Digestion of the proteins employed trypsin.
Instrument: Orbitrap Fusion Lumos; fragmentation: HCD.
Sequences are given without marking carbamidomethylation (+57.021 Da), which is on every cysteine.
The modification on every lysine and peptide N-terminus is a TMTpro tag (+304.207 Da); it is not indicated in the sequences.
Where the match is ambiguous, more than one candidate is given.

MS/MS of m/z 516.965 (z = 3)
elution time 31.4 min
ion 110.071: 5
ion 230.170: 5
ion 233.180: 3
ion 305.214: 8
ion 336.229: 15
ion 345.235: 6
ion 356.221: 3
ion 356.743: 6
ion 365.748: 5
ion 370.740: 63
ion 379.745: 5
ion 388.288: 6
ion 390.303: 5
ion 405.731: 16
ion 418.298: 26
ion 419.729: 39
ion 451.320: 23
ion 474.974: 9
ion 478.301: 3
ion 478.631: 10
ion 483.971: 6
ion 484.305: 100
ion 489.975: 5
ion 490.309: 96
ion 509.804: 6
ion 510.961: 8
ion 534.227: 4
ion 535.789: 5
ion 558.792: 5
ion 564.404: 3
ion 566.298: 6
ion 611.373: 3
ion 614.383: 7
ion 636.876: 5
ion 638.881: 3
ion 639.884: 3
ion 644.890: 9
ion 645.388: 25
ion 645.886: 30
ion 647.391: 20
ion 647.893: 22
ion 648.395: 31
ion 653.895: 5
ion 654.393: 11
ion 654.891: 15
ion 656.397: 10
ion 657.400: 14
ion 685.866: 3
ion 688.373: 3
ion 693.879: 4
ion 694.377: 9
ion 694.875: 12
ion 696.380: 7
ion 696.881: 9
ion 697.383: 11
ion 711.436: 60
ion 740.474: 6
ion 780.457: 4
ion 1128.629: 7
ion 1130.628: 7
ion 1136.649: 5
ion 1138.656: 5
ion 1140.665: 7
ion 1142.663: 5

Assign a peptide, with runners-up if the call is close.
IPRS[Phospho]PYK (98%)

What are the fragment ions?
484.305 (p-H3PO4³⁺); 370.740 (b4-H3PO4²⁺); 711.436 (y3); 419.729 (b4²⁺); 418.298 (b1); 451.320 (y1); 336.229 (b3²⁺); 305.214 (intact tag); 510.961 (p-H2O³⁺); 614.383 (y2); 566.298 (y6²⁺); 740.474 (b4-H3PO4); 390.303 (a1); 780.457 (y4-H3PO4); 356.221 (y3²⁺)

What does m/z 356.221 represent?
m/z 356.221 is y3²⁺: the last 3 residues (PYK), charge 2+.

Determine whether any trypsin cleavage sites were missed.
1, after R3.

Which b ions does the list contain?
b1, b3 and b4.